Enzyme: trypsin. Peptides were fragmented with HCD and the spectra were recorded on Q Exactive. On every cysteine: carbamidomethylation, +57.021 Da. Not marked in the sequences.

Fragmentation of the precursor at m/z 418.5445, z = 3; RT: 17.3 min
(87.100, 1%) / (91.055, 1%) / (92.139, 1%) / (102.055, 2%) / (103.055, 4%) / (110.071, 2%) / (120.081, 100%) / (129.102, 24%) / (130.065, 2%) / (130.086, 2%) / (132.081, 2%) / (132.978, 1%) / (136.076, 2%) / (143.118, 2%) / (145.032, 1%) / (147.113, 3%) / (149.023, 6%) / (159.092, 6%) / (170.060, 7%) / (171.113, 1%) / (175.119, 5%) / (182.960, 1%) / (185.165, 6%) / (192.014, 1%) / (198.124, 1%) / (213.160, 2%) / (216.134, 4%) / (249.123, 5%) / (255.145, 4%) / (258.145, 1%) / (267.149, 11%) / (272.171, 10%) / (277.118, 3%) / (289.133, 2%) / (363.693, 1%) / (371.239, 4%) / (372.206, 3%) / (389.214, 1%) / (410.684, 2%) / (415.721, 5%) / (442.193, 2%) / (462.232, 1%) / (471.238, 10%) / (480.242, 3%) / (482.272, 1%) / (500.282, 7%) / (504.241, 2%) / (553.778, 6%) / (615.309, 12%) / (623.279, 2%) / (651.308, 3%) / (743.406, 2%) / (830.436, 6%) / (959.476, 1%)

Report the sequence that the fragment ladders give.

For the precursor at m/z 418.5445 in charge state 3+, the neutral mass is 1252.612 Da.

y ladder, starting at 19.018 for water plus a proton, read from the C-terminus:
y1 175.119: +156.101 = R
y2 272.171: +97.052 = P
y3 371.239: +99.068 = V
y4 500.282: +129.043 = E
y5 615.309: +115.027 = D
y6 743.406: +128.097 = K
y7 830.436: +87.030 = S
y8 959.476: +129.040 = E
What is left from the last y ion to MH+: 294.14 = tentatively F + F

Result: <294.14>ESKDEVPR, incomplete where a mass is shown.

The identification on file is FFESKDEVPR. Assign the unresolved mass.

294.14 Da is FF, whose residues add up to 294.137.
Its calculated mass is 1252.609 Da, and the precursor gives 1252.612.

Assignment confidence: 0.99
Assigned peaks: 175.119: y1 | 272.171: y2 | 371.239: y3 | 500.282: y4 | 615.309: y5 | 743.406: y6 | 372.206: y6^2+ | 830.436: y7 | 415.721: y7^2+ | 959.476: y8 | 480.242: y8^2+ | 553.778: y9^2+ | 442.193: b7^2+ | 255.145: y2-17 | 482.272: y4-18 | 363.693: y6-17^2+ | 471.238: y8-18^2+ | 267.149: a2 | 198.124: int SK-18 | 216.134: int SK | 249.123: int FE-28 | 277.118: int FE | 102.055: E immonium | 120.081: F immonium